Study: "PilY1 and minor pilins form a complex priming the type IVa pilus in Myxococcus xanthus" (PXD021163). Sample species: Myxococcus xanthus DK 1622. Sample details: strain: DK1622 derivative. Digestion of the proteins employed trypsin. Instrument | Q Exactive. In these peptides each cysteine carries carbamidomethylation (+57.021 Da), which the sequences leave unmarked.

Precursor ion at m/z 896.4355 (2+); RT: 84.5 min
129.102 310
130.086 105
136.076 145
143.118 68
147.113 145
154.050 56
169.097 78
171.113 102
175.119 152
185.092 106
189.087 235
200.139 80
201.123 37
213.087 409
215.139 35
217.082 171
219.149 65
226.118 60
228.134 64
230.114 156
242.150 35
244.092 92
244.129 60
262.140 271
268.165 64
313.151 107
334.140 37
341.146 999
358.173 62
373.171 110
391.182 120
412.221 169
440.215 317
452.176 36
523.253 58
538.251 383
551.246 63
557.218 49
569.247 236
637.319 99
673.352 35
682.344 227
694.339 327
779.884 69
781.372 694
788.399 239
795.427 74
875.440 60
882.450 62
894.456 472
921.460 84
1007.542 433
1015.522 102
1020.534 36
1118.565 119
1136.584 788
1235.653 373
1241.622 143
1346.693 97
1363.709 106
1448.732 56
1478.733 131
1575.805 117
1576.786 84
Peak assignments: 147.113: y1 +K, 262.140: y2 +D, 391.182: y3 +E, 538.251: y4 +F, 637.319: y5 +V, 694.339: y6 +G, 781.372: y7 +S, 894.456: y8 +L, 1007.542: y9 +L, 1136.584: y10 +E, 1235.653: y11 +V, 1363.709: y12 +Q, 1478.733: y13 +D, 788.399: y14^2 +P, 217.082: b2 +SE, 557.218: b5 +PDQ, 129.102: y1-H2O, 130.086: y1-NH3, 244.129: y2-H2O, 373.171: y3-H2O, 1118.565: y10-H2O, 1346.693: y12-NH3, 673.352: y12-H2O^2, 779.884: y14-NH3^2, 189.087: a2, 185.092: internal PD-CO, 200.139: internal QV-CO, 201.123: internal LS, 213.087: internal PD, 228.134: internal QV, 244.092: internal DQ, 341.146: internal PDQ, 440.215: internal PDQV, 682.344: internal PDQVEL
Peptide: SEPDQVELLSGVFEDK (0.50); else SEPDQVEILSGVFEDK (0.50)
Observed mass: 1790.856 Da